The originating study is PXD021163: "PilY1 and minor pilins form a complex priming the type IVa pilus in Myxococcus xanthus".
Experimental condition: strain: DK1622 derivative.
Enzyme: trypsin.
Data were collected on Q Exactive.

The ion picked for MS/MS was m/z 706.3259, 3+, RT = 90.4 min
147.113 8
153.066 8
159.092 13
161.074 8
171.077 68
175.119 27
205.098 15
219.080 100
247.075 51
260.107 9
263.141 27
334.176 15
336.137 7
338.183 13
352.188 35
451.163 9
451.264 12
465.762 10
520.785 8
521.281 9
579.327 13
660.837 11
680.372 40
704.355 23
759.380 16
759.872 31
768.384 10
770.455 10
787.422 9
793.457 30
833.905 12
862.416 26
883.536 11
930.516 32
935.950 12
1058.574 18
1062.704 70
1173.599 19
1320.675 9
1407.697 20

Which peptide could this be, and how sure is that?
DMFGMQSFDQHLTQLYR [0.99]

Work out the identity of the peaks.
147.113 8 unassigned
153.066 8 unassigned
159.092 13 unassigned
161.074 8 unassigned
171.077 68 unassigned
175.119 27 y1
205.098 15 internal-FG
219.080 100 a2
247.075 51 b2
260.107 9 internal-MQ
263.141 27 unassigned
334.176 15 unassigned
336.137 7 internal-MFG
338.183 13 y2
352.188 35 unassigned
451.163 9 b4
451.264 12 y3
465.762 10 y7++
520.785 8 y8-H2O++
521.281 9 y8-NH3++
579.327 13 y4
660.837 11 y10++
680.372 40 y5
704.355 23 y11++
759.380 16 y12-H2O++
759.872 31 y12-NH3++
768.384 10 y12++
770.455 10 unassigned
787.422 9 unassigned
793.457 30 y6
833.905 12 y13++
862.416 26 y14++
883.536 11 unassigned
930.516 32 y7
935.950 12 y15++
1058.574 18 y8
1062.704 70 unassigned
1173.599 19 y9
1320.675 9 y10
1407.697 20 y11

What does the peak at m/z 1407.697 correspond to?
The peak at m/z 1407.697 comes from y11, that is, the last 11 residues (SFDQHLTQLYR), charge 1+.

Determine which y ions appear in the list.
y1, y2, y3, y4, y5, y6, y7, y8, y9, y10, y11, y12, y13, y14 and y15.